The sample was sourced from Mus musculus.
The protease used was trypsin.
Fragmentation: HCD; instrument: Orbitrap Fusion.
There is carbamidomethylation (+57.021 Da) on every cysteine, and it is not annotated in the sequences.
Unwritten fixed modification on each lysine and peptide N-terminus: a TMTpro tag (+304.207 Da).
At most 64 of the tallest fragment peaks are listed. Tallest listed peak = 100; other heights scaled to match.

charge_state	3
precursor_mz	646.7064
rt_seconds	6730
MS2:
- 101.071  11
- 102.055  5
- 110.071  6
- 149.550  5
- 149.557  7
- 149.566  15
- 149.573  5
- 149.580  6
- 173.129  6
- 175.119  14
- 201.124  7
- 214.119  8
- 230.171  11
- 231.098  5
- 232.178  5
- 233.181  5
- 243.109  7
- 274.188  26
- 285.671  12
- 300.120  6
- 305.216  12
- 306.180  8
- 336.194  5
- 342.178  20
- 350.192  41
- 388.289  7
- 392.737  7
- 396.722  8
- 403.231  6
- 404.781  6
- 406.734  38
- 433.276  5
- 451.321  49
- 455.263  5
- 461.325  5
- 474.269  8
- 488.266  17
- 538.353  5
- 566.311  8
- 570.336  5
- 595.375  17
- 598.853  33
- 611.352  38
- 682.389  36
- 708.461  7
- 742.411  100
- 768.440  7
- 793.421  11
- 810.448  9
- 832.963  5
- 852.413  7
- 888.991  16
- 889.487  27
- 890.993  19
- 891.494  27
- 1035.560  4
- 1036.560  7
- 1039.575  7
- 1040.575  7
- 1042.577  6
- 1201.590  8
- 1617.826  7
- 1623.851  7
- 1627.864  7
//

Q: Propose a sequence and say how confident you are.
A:
1. KALCDPLEEVR	99%

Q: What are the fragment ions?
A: 175.119 = y1, 274.188 = y2, 403.231 = y3, 742.411 = y6, 1201.590 = y10, 404.781 = b2^2, 461.325 = b3^2, 598.853 = b5^2, 768.440 = b8^2, 832.963 = b9^2, 102.055 = imm. E, 305.216 = whole tag

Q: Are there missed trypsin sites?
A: 1; cleavage was missed after K1.

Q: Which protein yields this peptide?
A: Stalled ribosome sensor GCN1 (Gcn1, E9PVA8), residues 2012 to 2022.

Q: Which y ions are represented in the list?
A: y1, y2, y3, y6 and y10.

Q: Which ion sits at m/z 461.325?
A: The peak at m/z 461.325 belongs to b3^2, i.e. the first 3 residues (KAL), charge 2+.